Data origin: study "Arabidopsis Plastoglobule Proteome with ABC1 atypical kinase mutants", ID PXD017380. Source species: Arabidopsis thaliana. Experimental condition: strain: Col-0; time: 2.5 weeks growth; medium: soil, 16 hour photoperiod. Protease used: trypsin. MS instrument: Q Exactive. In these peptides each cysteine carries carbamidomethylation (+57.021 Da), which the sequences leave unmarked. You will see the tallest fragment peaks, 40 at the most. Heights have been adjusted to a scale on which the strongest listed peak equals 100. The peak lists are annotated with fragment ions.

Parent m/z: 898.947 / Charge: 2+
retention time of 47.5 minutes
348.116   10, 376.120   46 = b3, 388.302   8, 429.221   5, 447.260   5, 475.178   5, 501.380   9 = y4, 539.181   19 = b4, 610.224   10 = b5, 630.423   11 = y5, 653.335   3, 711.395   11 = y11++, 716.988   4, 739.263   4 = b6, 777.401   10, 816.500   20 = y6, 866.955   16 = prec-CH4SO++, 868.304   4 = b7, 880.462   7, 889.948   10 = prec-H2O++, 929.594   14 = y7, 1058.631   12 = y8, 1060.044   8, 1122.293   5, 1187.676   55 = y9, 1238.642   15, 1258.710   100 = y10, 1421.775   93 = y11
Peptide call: [+27.9949]-M[+15.9949]AEYAEELWELLKK
How sure: 90%
Mods: formylation on the N-terminus and oxidation on M1
Formula: C82H125N17O26S
Theoretical neutral mass: 1795.8702 Da
Intensity explained: 84%
Bonds covered: 8 of 13
Precursor neutral mass: 1795.879 Da
Order taken from the database: M1-E3, L11-K14